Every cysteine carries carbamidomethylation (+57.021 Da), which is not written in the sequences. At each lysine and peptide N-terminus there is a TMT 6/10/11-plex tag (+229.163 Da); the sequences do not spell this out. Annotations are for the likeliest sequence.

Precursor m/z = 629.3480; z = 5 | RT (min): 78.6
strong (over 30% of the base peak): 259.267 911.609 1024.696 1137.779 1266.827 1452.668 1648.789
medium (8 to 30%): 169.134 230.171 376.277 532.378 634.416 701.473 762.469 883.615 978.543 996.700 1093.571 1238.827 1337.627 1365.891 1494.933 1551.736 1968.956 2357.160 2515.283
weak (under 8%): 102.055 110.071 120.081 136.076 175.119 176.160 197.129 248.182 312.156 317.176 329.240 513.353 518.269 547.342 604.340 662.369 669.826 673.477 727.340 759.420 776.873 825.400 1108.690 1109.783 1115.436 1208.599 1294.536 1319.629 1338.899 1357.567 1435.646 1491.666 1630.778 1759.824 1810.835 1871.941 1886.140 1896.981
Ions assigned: 175.119 is y1 +R | 532.378 is y2 +K | 762.469 is y4 +TE | 978.543 is y6 +TD | 1093.571 is y7 +D | 1208.599 is y8 +D | 1452.668 is y10 +DE | 1551.736 is y11 +V | 1648.789 is y12 +P | 701.473 is b2 +NK | 911.609 is b4 +PI | 1024.696 is b5 +L | 1137.779 is b6 +L | 1266.827 is b7 +E | 1365.891 is b8 +V | 1494.933 is b9 +E | 1319.629 is y9-18 | 1435.646 is y10-17 | 1630.778 is y12-18 | 1759.824 is y13-18 | 673.477 is a2 | 883.615 is a4 | 996.700 is a5 | 1109.783 is a6 | 1238.827 is a7 | 169.134 is int(PV-28) | 197.129 is int(PV) | 312.156 is int(PVD) | 102.055 is imm(E) | 230.171 is whole tag
Best candidate: NKPILLEVEPVDEDDTDTEKR, 99%
Calculated mass: 3141.7014 Da
Precursor error: +0.7 ppm
Share of listed intensity explained: 71%
Source protein: Putative acetyltransferase YjbC (yjbC, O31601)
Location: 80-100
Taxon: Bacillus subtilis
Neutral mass: 3141.704 Da
Order not shown by the fragments: N1-K2, P3-I4, D12-E13, T16-D17, T18-E19

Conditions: The sample was taken from Bacillus subtilis PY79. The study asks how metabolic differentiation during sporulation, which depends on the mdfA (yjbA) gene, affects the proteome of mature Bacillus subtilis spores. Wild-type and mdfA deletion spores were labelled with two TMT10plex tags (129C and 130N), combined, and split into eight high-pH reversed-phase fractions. Conditions of this sample: strain: PY79; material: mature spores; extract: high pH reversed-phase peptide fraction; fraction: 3. The protease used was trypsin. For these measurements the instrument was Orbitrap Fusion.